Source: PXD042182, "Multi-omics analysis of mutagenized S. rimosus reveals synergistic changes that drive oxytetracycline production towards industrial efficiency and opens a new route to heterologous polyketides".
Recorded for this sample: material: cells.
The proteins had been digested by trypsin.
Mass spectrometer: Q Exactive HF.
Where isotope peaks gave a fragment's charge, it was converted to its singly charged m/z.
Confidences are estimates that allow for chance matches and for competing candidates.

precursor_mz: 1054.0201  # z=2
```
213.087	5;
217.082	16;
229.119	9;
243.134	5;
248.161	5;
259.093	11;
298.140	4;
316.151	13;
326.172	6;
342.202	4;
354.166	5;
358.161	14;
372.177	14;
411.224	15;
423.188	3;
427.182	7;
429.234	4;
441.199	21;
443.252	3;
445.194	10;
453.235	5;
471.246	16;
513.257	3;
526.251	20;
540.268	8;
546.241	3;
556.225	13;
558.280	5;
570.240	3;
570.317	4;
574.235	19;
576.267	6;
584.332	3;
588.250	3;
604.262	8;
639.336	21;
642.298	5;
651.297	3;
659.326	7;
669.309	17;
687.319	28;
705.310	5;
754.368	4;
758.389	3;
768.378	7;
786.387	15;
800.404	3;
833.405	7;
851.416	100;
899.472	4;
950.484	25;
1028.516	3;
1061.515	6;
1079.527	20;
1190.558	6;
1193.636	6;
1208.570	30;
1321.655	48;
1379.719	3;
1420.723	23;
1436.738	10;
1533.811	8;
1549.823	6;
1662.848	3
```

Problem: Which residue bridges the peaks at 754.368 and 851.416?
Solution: The spacing comes out at 97.048. That corresponds to proline (P), residue mass 97.053.

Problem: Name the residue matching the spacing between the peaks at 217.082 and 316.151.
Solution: The interval measures 99.069 and matches valine (V), residue mass 99.068.

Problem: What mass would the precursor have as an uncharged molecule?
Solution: The calculation (m/z − 1.00728) × 2 returns 2106.026 Da.

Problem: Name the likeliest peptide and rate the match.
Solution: SEVEELVLEEVPDIDYTK
Confidence in the match: confident, 99%

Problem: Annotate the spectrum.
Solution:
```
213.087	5 [PD internal];
217.082	16 [b2];
229.119	9 [EV internal];
243.134	5 [EL internal];
248.161	5 [y2];
259.093	11 [EE internal];
298.140	4 [b3-18];
316.151	13 [b3];
326.172	6 [EVP internal];
342.202	4 [ELV internal];
354.166	5 [EEL-18 internal];
358.161	14 [EVE internal];
372.177	14 [EEL internal];
411.224	15 [y3];
423.188	3 [unknown];
427.182	7 [b4-18];
429.234	4 [unknown];
441.199	21 [EVPD internal];
443.252	3 [unknown];
445.194	10 [b4];
453.235	5 [unknown];
471.246	16 [VEEL internal];
513.257	3 [unknown];
526.251	20 [y4];
540.268	8 [y9(2+)];
546.241	3 [a5];
556.225	13 [b5-18];
558.280	5 [unknown];
570.240	3 [unknown];
570.317	4 [unknown];
574.235	19 [b5];
576.267	6 [unknown];
584.332	3 [unknown];
588.250	3 [unknown];
604.262	8 [PDIDY internal];
639.336	21 [y5];
642.298	5 [unknown];
651.297	3 [unknown];
659.326	7 [a6];
669.309	17 [b6-18];
687.319	28 [b6];
705.310	5 [PDIDYT internal];
754.368	4 [y6];
758.389	3 [a7];
768.378	7 [b7-18];
786.387	15 [b7];
800.404	3 [unknown];
833.405	7 [y7-18];
851.416	100 [y7];
899.472	4 [b8];
950.484	25 [y8];
1028.516	3 [b9];
1061.515	6 [y9-18];
1079.527	20 [y9];
1190.558	6 [y10-18];
1193.636	6 [unknown];
1208.570	30 [y10];
1321.655	48 [y11];
1379.719	3 [unknown];
1420.723	23 [y12];
1436.738	10 [unknown];
1533.811	8 [y13];
1549.823	6 [unknown];
1662.848	3 [y14]
```

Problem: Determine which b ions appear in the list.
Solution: b2, b3, b4, b5, b6, b7, b8 and b9.

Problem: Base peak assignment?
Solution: mz=851.416; ion=y7; description=the last 7 residues (PDIDYTK), charge 1+

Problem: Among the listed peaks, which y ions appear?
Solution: y2, y3, y4, y5, y6, y7, y8, y9, y10, y11, y12, y13 and y14.